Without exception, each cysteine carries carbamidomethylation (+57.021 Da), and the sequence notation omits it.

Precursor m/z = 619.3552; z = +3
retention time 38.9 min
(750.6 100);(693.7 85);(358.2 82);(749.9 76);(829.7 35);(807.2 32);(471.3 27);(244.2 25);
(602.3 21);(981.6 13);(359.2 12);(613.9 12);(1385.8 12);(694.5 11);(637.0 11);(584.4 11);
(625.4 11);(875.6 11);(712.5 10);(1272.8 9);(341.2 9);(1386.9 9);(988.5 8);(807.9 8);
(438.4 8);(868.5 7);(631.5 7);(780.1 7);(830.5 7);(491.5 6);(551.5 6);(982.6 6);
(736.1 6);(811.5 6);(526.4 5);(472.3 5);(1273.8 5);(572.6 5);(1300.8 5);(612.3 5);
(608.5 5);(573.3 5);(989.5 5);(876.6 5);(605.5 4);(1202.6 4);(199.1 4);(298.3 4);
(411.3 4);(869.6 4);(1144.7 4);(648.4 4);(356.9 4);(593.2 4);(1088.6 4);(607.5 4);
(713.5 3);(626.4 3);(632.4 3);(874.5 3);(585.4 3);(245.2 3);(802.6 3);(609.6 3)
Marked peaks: {"b2": 199.1, "y2": 244.2, "b3": 298.3, "y3-NH3": 341.2, "y6++": 356.9, "y3": 358.2, "y3 13C": 359.2, "b4": 411.3, "y7++": 438.4, "y4": 471.3, "y4 13C": 472.3, "b10++": 491.5, "b5": 526.4, "y5": 584.4, "y5 13C": 585.4, "b6": 625.4, "b6 13C": 626.4, "b12++": 637.0, "b13++": 693.7, "y6": 712.5, "y6 13C": 713.5, "b14++": 749.9, "y14++": 780.1, "b15++": 807.2, "b8": 811.5, "y15++": 829.7, "b9": 868.5, "b9 13C": 869.6, "y7": 875.6, "y7 13C": 876.6, "b10": 981.6, "b10 13C": 982.6, "y8": 988.5, "y8 13C": 989.5, "b11": 1144.7, "b12": 1272.8, "b12 13C": 1273.8, "b13": 1385.8, "b13 13C": 1386.9}
Suggested sequence: VVVIDVGEGLYQLINPK
Estimated confidence: very strong
Other possibilities: none found
Molecular formula: C86H142N20O25 | Calculated mass: 1855.0455 Da | Bond coverage: 13 of 16 | Neutral mass: 1855.044 Da

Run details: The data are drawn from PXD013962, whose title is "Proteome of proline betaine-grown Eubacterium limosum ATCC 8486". Species: Eubacterium limosum. Conditions of this sample: strain: ATCC 8486; material: cells; medium: defined medium with 50 mM proline betaine; treatment: growth substrate proline betaine. The protein sample was treated with trypsin for digestion. Recorded on Orbitrap Fusion. Fragment tolerance: 0.5 m/z.